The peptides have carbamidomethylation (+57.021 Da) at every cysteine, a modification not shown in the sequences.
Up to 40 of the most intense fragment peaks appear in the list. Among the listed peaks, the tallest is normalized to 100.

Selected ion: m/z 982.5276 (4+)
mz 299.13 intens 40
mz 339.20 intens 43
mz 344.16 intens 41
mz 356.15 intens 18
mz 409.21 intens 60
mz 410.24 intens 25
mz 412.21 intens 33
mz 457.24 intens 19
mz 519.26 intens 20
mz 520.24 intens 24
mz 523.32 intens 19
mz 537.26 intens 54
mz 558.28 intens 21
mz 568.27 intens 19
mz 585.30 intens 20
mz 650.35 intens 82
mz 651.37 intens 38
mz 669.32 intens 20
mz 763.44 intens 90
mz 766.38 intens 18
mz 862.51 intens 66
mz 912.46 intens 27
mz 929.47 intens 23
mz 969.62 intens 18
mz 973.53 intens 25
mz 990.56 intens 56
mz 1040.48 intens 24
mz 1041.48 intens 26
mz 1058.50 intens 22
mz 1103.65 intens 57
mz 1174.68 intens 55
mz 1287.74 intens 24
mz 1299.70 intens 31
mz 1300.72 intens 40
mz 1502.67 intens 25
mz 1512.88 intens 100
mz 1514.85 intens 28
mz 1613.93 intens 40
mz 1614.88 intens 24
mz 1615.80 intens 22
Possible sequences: {"NTTLGNSLQESLDELIQSQQITPQLALQVLLQFDK selected as M+1": 0.90}
Modified residues: none | Chemical formula: C172H285N45O59 | Matched intensity: 71% | Bonds covered: 12 of 34 | Organism: Homo sapiens | Residues the ladder does not order: N1-Q9, S11-I21, P23-L25, F33-K35
Assigned peaks:
| m/z | ion |
|---|---|
| 299.13 | b3-H2O+ |
| 339.20 | internal-PQL |
| 344.16 | internal-QSQ |
| 409.21 | y3+ |
| 410.24 | internal-PQLA |
| 412.21 | b4-H2O+ |
| 457.24 | internal-IQSQ |
| 519.26 | y4-H2O+ |
| 520.24 | y4-NH3+ |
| 523.32 | internal-PQLAL |
| 537.26 | y4+ |
| 650.35 | y5+ |
| 763.44 | y6+ |
| 862.51 | y7+ |
| 929.47 | b9+ |
| 973.53 | y8-NH3+ |
| 990.56 | y8+ |
| 1041.48 | b10-NH3+ |
| 1058.50 | b10+ |
| 1103.65 | y9+ |
| 1174.68 | y10+ |
| 1512.88 | y13+ |
| 1613.93 | y14+ |

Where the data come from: Organism of origin: Homo sapiens. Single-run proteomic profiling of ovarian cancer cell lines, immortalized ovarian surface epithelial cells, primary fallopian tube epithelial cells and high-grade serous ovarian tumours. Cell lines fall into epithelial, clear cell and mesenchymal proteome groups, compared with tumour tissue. Conditions of this sample: material: cell line; strain: JHOS4. Protease used: trypsin. Fragmentation was done with HCD.